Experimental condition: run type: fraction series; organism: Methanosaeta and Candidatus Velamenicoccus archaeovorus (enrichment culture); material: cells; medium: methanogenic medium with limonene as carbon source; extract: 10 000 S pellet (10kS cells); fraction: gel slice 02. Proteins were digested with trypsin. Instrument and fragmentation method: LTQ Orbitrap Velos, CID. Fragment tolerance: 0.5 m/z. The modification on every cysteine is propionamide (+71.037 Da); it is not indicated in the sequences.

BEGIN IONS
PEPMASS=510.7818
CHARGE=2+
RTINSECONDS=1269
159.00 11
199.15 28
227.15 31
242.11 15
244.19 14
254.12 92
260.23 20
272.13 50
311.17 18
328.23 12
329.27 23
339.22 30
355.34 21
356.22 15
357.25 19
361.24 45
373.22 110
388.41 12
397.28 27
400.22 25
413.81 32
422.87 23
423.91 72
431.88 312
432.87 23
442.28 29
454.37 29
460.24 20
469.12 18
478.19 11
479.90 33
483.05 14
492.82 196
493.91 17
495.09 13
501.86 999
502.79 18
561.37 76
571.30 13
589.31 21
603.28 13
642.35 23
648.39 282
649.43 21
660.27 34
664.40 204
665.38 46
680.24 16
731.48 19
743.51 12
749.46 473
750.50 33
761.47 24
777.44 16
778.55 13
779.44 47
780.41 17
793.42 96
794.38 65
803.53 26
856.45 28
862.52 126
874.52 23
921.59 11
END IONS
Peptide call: GTITSEATIK, probability 99%
Elemental formula: C43H77N11O17
Calculated monoisotopic mass: 1019.5499 Da
Mass error: -0.8 ppm
Share of listed intensity explained: 67%
Bond coverage: 8 of 9
Measured neutral mass: 1019.549 Da
Peaks accounted for: 260.23 y2 | 361.24 y3 | 561.37 y5 | 648.39 y6 | 749.46 y7 | 862.52 y8 | 431.88 y8 2+ | 272.13 b3 | 373.22 b4 | 460.24 b5 | 589.31 b6 | 660.27 b7 | 761.47 b8 | 874.52 b9 | 254.12 b3-H2O | 355.34 b4-H2O | 442.28 b5-H2O | 642.35 b7-H2O | 856.45 b9-H2O | 501.86 precursor-H2O 2+ | 649.43 y6 M+1 | 750.50 y7 M+1